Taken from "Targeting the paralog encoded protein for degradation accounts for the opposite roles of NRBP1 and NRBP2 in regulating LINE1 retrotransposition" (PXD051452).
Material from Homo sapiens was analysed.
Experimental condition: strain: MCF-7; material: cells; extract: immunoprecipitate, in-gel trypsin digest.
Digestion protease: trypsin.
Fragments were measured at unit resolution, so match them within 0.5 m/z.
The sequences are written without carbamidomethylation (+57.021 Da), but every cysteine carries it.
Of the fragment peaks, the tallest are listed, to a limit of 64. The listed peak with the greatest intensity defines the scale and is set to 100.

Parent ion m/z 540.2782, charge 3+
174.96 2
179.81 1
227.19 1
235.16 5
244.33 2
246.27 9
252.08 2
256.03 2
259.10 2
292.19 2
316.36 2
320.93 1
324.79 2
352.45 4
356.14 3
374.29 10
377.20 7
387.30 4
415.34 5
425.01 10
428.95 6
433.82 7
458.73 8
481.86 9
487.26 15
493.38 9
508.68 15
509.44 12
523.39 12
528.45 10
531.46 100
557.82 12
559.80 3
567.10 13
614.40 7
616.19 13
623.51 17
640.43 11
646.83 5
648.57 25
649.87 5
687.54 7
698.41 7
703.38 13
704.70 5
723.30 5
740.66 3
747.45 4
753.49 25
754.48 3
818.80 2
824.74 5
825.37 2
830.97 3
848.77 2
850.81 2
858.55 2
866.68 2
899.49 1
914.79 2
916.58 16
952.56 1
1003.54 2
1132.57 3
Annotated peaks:
- y4^2, 244.33
- y2, 246.27
- y6^2, 352.45
- y3, 374.29
- b6^2, 377.20
- y7-H2O^2, 425.01
- y7^2, 433.82
- b7^2, 458.73
- y4, 487.26
- b4-H2O or b8-H2O^2, 493.38
- b9-H2O^2, 557.82
- b9^2, 567.10
- b10-H2O^2, 614.40
- y5, 616.19
- b10^2, 623.51
- b5, 640.43
- b11^2, 687.54
- y6, 703.38
- b6, 753.49
- b6 13C, 754.48
- y7, 866.68
- b7, 916.58
- b8, 1003.54
- b9, 1132.57
Best match: [Delta:H(2)C(2)]-ARQEELYSELQAR
Match probability: 75%
Neutral mass: 1617.813 Da